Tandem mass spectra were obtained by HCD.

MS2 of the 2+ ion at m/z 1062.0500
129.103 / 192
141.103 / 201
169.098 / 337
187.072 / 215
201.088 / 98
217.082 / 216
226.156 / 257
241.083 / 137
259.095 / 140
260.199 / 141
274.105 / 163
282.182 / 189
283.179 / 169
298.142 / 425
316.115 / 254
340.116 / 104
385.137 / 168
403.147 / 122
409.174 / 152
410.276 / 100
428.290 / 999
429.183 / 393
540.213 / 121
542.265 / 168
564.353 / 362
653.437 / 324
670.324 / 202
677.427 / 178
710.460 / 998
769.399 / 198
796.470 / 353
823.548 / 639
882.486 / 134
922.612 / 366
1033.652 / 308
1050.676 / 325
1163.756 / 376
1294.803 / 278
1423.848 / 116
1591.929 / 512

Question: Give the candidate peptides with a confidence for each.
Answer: TDGEEPAEMIQVLGPKPALK
Conf.: probable

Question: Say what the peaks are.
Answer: 428.290 -> y(4); 710.460 -> y(7); 823.548 -> y(8); 1591.929 -> y(15); 298.142 -> internal-EPA; 429.183 -> internal-PAEM; 1163.756 -> y(11); 922.612 -> y(9); 796.470 -> y(15)++; 169.098 -> internal-PA; 1050.676 -> y(10); 653.437 -> y(6); 1033.652 -> y(10)-NH3; 1294.803 -> y(12); 226.156 -> internal-PK; 316.115 -> internal-GEE; 217.082 -> b(2); 187.072 -> internal-GE; 670.324 -> internal-PAEMIQ; 141.103 -> internal-PA-CO; 129.103 -> y(1)-H2O; 282.182 -> internal-PAL; 283.179 -> internal-GPK; 542.265 -> internal-PAEMI; 385.137 -> b(4)-H2O; 274.105 -> b(3); 260.199 -> y(2); 259.095 -> internal-EE; 241.083 -> internal-EE-H2O; 403.147 -> b(4); 1423.848 -> y(13); 410.276 -> y(4)-H2O; 201.088 -> internal-AE

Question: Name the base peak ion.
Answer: m/z 428.290 = y(4); the last 4 residues (PALK), charge 1+.

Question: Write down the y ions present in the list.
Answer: y2, y4, y6, y7, y8, y9, y10, y11, y12, y13 and y15.